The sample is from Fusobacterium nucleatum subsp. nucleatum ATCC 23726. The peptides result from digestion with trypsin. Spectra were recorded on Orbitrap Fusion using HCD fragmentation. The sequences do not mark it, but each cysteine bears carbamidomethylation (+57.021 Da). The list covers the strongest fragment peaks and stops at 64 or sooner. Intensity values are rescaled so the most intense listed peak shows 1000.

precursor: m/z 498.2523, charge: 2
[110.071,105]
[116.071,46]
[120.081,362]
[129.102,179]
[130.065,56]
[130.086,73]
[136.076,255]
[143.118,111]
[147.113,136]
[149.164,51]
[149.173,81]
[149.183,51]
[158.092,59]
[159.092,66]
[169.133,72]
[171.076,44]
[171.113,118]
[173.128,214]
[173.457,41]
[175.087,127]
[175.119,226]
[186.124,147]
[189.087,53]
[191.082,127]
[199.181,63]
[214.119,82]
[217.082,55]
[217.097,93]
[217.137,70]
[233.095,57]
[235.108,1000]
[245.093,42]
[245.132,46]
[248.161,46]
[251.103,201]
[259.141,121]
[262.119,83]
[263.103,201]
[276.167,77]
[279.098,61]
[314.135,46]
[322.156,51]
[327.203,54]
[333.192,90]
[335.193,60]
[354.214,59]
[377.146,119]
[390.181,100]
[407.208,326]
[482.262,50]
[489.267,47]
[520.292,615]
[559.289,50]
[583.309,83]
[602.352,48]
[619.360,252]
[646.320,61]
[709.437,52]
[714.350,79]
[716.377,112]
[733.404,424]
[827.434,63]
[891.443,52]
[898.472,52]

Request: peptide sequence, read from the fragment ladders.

A precursor at m/z 498.2523 with charge 2+ means a neutral mass of 994.490 Da.

The y ions, taken from the C-terminus, build up from water plus a proton (19.018):
y1 175.119: +156.101 = R
y2 276.167: +101.048 = T
y3 407.208: +131.041 = M
y4 520.292: +113.084 = L/I
y5 619.360: +99.068 = V
y6 733.404: +114.044 = N
Last y -> MH+ (whole peptide): 262.09 = a gap that may be D + F, or M + M (this step gives no order)

b series read N-terminus first; origin at a proton (1.007):
b2 263.103: +262.096 = a gap that may be D + F, or M + M (this step gives no order)
b3 377.146: +114.043 = N

Partial sequence: (262.096 Da)NVLMTR. L is written for L/I.

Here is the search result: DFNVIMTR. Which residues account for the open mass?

- DF: calculated 262.095, observed 262.096
Total: 994.491 Da calculated, 994.490 Da from the precursor.

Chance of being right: 99%
Identified fragments: immonium F 120.081 | y1-17 158.092 | y1 175.119 | int NV-28 186.124 | int NV 214.119 | int IM-28 217.137 | int MT 233.095 | a2 235.108 | b2-18 245.093 | int IM 245.132 | y2-17 259.141 | int FN 262.119 | b2 263.103 | y2 276.167 | int NVI 327.203 | b3 377.146 | y3-17 390.181 | y3 407.208 | y4 520.292 | y5 619.360 | y6-17 716.377 | y6 733.404